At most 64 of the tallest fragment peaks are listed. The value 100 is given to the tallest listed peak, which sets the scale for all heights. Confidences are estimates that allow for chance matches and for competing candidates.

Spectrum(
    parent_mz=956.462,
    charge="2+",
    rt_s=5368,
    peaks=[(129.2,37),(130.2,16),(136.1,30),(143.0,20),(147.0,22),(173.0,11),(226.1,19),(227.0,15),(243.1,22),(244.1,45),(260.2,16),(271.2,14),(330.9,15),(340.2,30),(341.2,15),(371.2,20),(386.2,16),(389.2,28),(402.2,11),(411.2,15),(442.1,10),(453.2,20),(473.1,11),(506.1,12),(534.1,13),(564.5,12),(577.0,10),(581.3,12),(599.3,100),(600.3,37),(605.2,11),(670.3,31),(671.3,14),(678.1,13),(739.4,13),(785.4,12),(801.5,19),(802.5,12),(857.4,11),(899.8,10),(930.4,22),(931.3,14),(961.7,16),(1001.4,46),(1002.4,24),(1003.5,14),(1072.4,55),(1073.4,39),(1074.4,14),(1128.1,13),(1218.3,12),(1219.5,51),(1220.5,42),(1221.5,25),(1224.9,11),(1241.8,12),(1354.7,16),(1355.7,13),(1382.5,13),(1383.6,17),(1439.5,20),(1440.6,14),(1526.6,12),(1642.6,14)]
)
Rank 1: AAQDSGYFAAEMAPIELK, probability 0.99
PTMs: none
Elemental formula: C85H130N20O28S
Theoretical neutral mass: 1910.9084 Da
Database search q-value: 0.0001
Neutral mass: 1910.909 Da
Assignments: immonium Y 136.1, b2 143.0, y1 147.0, a3 or y2-NH3 243.1, y2 260.2, b3 271.2, y3-H2O 371.2, b4 386.2, y3 389.2, b5 473.1, y5-H2O 581.3, y5 599.3, y5 isotope 600.3, y6 670.3, y6 isotope 671.3, y7 801.5, y7 isotope 802.5, y8 930.4, y8 isotope 931.3, y9 1001.4, y9 isotope 1002.4, y10 1072.4, y10 isotope 1073.4, y11 1219.5, y11 isotope 1220.5, y12 or a14 1382.5, y13 1439.5, y13 isotope 1440.6, y14 1526.6

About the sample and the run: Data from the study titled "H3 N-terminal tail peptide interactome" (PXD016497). The sample was taken from Xenopus laevis. Recorded for this sample: material: egg extract; extract: biotinylated H3.3 N-terminal tail peptide pull-down, streptavidin beads. The protein sample was treated with trypsin for digestion. MS2 spectra: HCD, acquired on Orbitrap Fusion. The fragment scans are low resolution (about ±0.5 m/z).